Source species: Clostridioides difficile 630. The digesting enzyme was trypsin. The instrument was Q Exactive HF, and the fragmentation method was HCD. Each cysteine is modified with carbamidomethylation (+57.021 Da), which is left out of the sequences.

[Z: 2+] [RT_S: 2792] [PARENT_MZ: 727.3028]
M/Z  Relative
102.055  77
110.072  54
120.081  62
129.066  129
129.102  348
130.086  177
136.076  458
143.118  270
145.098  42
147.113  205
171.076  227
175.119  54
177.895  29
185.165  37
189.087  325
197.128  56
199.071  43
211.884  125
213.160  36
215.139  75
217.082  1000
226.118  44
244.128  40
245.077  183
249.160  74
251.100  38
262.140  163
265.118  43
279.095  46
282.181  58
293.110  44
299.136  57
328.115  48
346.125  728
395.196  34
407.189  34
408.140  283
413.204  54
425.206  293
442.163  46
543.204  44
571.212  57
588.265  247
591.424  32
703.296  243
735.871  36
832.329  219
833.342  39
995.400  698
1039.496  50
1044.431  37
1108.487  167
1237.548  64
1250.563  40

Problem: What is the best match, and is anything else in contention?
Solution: TDEIYEDYYDK (firm, 99%)

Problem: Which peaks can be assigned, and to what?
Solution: 102.055 [imm E]; 129.102 [y1-H2O]; 130.086 [y1-NH3]; 136.076 [imm Y]; 147.113 [y1]; 189.087 [a2]; 199.071 [b2-H2O]; 217.082 [b2]; 244.128 [y2-H2O]; 245.077 [DE internal]; 262.140 [y2]; 279.095 [DY internal]; 328.115 [b3-H2O]; 346.125 [b3]; 407.189 [y3-H2O]; 408.140 [YED internal]; 425.206 [y3]; 442.163 [DYY internal]; 588.265 [y4]; 703.296 [y5]; 832.329 [y6]; 995.400 [y7]; 1108.487 [y8]; 1237.548 [y9]